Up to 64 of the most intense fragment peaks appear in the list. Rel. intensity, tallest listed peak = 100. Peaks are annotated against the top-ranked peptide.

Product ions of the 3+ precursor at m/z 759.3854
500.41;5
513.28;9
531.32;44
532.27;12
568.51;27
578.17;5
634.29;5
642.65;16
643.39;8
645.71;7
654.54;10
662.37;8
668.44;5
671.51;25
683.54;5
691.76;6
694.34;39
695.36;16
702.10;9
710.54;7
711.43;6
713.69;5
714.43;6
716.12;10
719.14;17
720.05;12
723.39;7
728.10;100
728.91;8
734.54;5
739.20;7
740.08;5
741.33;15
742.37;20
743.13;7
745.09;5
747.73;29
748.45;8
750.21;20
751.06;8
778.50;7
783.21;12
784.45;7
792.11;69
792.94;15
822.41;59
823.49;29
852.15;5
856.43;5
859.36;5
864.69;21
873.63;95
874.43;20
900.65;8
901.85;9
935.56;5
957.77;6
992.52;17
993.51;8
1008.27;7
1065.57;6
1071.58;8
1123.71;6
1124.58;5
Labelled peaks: y5 (531.32), y6 +Y (694.34), y8 +GA (822.41), y9 +L (935.56), y10 +G (992.52), b4 (500.41), b6 +PI (710.54), b12++ (671.51), b13++ +L (728.10), b15++ +GA (792.11), b16++ +Y (873.63), b20++ (1065.57), y5-H2O (513.28), b10-H2O++ (568.51), b12-H2O++ (662.37), b16-H2O++ (864.69), y5 13C (532.27), y6 13C (695.36), y8 13C (823.49), y10 13C (993.51)
Best candidate: HTNFPITQTLMGLGAYPATDK, 99%
PTMs: none | Chemical formula: C102H158N26O31S | Calculated monoisotopic mass: 2275.1307 Da | Mass error: +1.6 ppm | Intensity explained: 60% | Precursor neutral mass: 2275.134 Da | Order taken from the database: H1-F4, P5-I6, T7-M11, G14-A15, P17-D20

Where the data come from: Species in the dataset: Bathymodiolus thermophilus and Bathymodiolus azoricus. Recorded for this sample: material: gill tissue. The digesting enzyme was trypsin. Fragment m/z values are accurate only to about 0.5.